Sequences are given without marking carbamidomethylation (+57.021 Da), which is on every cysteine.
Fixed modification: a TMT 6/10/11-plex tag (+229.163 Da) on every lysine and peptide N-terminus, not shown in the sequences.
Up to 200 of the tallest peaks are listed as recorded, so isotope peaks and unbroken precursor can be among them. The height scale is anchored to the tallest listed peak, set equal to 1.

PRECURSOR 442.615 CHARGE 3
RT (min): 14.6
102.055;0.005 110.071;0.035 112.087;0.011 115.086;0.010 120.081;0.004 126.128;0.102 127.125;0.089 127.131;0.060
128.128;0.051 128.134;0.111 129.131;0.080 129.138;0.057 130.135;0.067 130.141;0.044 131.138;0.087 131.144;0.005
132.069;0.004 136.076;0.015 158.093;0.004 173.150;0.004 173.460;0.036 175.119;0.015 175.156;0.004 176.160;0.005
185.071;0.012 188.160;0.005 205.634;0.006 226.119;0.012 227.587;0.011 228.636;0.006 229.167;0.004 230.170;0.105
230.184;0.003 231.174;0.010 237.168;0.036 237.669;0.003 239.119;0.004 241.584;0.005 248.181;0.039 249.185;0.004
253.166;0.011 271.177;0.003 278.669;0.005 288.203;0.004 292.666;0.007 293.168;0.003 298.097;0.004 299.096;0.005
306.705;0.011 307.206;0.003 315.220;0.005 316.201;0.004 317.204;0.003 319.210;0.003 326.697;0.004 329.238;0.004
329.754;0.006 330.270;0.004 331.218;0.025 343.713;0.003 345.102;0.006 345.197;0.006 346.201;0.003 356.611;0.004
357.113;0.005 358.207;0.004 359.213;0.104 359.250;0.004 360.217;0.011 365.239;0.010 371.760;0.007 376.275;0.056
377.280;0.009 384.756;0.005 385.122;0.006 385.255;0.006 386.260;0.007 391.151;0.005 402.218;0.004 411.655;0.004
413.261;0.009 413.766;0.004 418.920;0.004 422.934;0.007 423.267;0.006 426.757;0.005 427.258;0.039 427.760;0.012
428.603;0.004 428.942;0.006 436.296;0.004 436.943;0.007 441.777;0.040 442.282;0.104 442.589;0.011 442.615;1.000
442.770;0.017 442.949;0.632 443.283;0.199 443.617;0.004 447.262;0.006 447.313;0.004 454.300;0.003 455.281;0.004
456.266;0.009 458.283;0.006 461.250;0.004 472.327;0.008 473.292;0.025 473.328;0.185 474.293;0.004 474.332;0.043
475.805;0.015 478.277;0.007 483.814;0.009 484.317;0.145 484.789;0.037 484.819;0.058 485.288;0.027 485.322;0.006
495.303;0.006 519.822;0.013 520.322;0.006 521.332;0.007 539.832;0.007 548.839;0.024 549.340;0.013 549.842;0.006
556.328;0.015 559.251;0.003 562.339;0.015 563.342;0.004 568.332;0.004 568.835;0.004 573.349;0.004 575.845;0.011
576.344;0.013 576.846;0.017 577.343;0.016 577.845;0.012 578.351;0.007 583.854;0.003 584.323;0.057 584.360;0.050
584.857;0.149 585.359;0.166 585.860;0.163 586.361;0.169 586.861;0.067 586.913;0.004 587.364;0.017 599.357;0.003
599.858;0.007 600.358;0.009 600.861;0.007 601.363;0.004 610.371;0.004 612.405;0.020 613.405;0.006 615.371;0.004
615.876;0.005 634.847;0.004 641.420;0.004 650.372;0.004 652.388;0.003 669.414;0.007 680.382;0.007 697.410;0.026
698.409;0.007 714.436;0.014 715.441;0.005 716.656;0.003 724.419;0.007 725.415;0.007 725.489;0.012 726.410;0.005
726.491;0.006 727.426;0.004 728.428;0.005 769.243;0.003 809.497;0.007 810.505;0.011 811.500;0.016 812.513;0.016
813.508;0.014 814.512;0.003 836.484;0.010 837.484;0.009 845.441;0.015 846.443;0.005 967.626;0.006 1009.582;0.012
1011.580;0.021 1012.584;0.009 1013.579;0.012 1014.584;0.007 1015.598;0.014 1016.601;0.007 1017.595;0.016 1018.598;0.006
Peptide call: EPQLRPK
Confidence in the match: 0.99
Next best: nothing close
Modified residues: only the fixed ones
Residues the ladder does not order: none
Fragment ions: 102.055 (immonium E); 112.087 (immonium R-NH3); 126.128 (reporter ion); 127.125 (reporter ion); 127.131 (reporter ion); 128.128 (reporter ion); 128.134 (reporter ion); 129.131 (reporter ion); 129.138 (reporter ion); 130.135 (reporter ion); 130.141 (reporter ion); 131.138 (reporter ion); 131.144 (reporter ion); 230.170 (whole tag); 231.174 (whole tag 13C); 237.168 (y2^2); 237.669 (y2^2 13C); 306.705 (y3-NH3^2); 307.206 (y3-NH3^2 13C); 315.220 (y3^2); 331.218 (a1); 359.213 (b1); 359.250 (y1-NH3); 360.217 (b1 13C); 371.760 (y4^2); 376.275 (y1); 377.280 (y1 13C); 427.258 (b5^2); 427.760 (b5^2 13C); 436.943 (p-NH3^3); 442.615 (p^3); 442.949 (p^3 13C); 443.283 (p^3 13C2); 443.617 (p^3 13C3); 456.266 (b2); 473.328 (y2); 474.332 (y2 13C); 475.805 (y6-NH3^2); 484.317 (y6^2); 484.819 (y6^2 13C); 485.322 (y6^2 13C2); 495.303 (int. PQLR); 556.328 (a3); 584.323 (b3); 612.405 (y3-NH3); 613.405 (y3-NH3 13C); 669.414 (a4); 680.382 (b4-NH3); 697.410 (b4); 698.409 (b4 13C); 725.489 (y4-NH3); 726.491 (y4-NH3 13C); 836.484 (b5-NH3); 837.484 (b5-NH3 13C); 967.626 (y6)

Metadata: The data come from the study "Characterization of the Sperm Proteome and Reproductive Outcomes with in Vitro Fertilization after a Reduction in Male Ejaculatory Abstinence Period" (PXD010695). Biological source: Homo sapiens. Conditions of this sample: material: sperm from semen; clinical group: normal. Proteins were cut into peptides with trypsin. How were the spectra acquired? On Orbitrap Fusion, using HCD.